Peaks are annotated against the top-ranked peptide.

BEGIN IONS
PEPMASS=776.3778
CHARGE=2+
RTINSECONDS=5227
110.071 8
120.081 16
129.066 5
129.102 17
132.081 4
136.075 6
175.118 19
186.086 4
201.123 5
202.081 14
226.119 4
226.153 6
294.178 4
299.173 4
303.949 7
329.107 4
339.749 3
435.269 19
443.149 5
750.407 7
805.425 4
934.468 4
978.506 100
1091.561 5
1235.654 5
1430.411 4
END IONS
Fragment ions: 120.08 -> imm F, 175.12 -> y(1), 201.12 -> int SI, 202.08 -> b(2), 435.27 -> y(3), 443.15 -> b(5)-H2O, 750.41 -> y(6), 978.51 -> y(8)
Possible identities: {"NSDGSIPMTVDFIR": "90%"}
Modified residues: none
Precursor error: +0.7 ppm
Share of listed intensity explained: 66%
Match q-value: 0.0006
From protein: Hypoxanthine phosphoribosyltransferase (HPRT1, A0ABI7W531)
Species: Felis catus
Neutral mass: 1550.741 Da
Order not fixed by the main ion series: N1-S2, D3-I6, P7-M8, T9-D11, F12-I13

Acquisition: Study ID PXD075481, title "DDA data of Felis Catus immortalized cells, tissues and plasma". Sampled organism(s): Felis catus. Sample conditions: material: brain tissue; health: healthy. Digestion protease: trypsin. The spectra come from Q Exactive HF, and fragmentation was by HCD.